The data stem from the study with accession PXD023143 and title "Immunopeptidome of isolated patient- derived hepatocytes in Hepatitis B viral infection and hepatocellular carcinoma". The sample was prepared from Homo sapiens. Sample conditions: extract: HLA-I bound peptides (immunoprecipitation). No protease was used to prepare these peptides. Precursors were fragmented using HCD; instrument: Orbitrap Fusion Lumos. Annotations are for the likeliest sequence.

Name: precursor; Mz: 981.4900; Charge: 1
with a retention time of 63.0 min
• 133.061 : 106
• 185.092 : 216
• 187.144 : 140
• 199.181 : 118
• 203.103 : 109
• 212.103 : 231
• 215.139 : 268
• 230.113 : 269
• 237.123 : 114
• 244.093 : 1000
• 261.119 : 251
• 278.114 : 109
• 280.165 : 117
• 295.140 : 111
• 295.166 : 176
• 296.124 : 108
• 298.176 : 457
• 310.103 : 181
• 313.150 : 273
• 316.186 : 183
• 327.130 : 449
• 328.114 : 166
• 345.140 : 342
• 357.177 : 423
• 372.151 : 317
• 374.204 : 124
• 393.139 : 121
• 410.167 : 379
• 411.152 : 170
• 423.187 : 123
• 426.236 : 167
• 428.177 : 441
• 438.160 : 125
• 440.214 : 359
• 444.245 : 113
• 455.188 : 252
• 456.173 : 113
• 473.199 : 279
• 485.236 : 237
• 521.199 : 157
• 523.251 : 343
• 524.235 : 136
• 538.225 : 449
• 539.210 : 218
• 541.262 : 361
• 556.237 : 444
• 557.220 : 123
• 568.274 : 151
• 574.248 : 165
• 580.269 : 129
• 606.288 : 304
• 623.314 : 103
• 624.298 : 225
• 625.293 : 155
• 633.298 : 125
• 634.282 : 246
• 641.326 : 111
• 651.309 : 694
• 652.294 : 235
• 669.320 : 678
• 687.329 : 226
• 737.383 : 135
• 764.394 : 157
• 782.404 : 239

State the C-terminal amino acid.
Y, that is, tyrosine.

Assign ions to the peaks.
y2 +LY	295.17
b3 +GAD	244.09
b4 +Q	372.15
b5 +T	473.20
b6 +T	574.25
b7 +L	687.33
b5-H2O	455.19
b5-NH3	456.17
b6-H2O	556.24
b6-NH3	557.22
b7-H2O	669.32
b8-H2O	782.40
internal-TTL-H2O	298.18
internal-TTL	316.19
internal-DQT-H2O	327.13
internal-DQT	345.14
internal-QTTL	444.25

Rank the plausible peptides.
GADQTTLLY (prob. 0.99)